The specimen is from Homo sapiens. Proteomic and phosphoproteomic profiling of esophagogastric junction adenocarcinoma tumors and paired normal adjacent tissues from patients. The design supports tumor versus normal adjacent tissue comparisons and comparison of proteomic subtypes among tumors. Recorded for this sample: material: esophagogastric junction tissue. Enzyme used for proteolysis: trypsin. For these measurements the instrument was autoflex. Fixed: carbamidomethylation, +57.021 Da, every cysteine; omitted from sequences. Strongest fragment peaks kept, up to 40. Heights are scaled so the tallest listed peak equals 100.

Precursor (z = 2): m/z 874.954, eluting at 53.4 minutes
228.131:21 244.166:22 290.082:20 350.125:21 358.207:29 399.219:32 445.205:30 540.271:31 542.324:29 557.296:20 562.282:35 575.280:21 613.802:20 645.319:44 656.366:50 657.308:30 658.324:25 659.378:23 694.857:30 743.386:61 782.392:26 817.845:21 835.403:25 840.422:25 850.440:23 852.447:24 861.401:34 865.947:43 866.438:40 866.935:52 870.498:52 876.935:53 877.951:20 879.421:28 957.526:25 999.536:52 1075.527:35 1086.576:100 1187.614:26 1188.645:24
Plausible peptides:
* VLADYTSETLNLANPK (prob. 0.99)
Elemental formula: C77H125N19O27; Cleavages seen: 9 of 15; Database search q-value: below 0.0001; Source protein: WD repeat- and FYVE domain-containing protein 4 (WDFY4, Q6ZS81); Neutral mass: 1747.893 Da; Specificity: one end was not made by the enzyme; Order not fixed by the main ion series: V1-D4, T9-L10, L12-A13, P15-K16
Interpreted peaks: {"y2": 244.17, "y3": 358.21, "y5": 542.32, "y6": 656.37, "y8": 870.50, "y9": 999.54, "y10": 1086.58, "y11": 1187.61, "b4": 399.22, "b5": 562.28, "b6-H2O": 645.32, "b8-H2O": 861.40, "b10-H2O": 1075.53, "precursor-H2O²⁺": 865.95, "precursor-NH3²⁺": 866.44, "internal LN": 228.13, "precursor-NH3²⁺ M+1": 866.94}